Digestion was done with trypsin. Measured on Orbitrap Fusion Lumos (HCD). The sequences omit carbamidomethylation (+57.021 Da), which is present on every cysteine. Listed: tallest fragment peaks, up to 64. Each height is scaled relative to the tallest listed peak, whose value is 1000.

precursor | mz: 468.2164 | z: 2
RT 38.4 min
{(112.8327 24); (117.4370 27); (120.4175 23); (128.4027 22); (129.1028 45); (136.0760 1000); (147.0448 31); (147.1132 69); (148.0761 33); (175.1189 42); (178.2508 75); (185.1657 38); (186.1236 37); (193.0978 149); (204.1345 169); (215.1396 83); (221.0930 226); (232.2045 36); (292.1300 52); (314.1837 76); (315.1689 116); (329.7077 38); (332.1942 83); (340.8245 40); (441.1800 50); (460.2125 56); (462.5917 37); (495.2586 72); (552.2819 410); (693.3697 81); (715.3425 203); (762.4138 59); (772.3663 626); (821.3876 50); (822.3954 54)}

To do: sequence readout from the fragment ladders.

With m/z 468.2164 and charge 2+, the precursor has a neutral mass of 934.418 Da.

y ions read from the C-terminal end; the starting point is water plus a proton (19.018):
y1 147.1132: +128.0954 = K
y2 204.1345: +57.0213 = G
y3 332.1942: +128.0597 = Q
y4 495.2586: +163.0644 = Y
y5 552.2819: +57.0233 = G
y6 715.3425: +163.0606 = Y
y7 772.3663: +57.0238 = G
The whole peptide (MH+) lies 163.06 above the last y ion, matching Y

For the b series, read from the N-terminus and start from a proton (1.007):
b2 221.0930: +220.0857 = a gap that may be G + Y (this step gives no order)
b4 441.1800: +220.0870 = a gap that may be G + Y (this step gives no order)

Sequence matched: YGYGYQGK (theoretical mass 934.418 Da).

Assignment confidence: very high, 99%
Identified fragments: 136.0760 is imm. Y, 772.3663 is y7, 552.2819 is y5, 221.0930 is b2, 715.3425 is y6, 204.1345 is y2, 193.0978 is a2, 315.1689 is y3-NH3, 332.1942 is y3, 314.1837 is y3-H2O, 495.2586 is y4, 147.1132 is y1, 292.1300 is internal YQ, 441.1800 is b4, 129.1028 is y1-H2O, 186.1236 is y2-H2O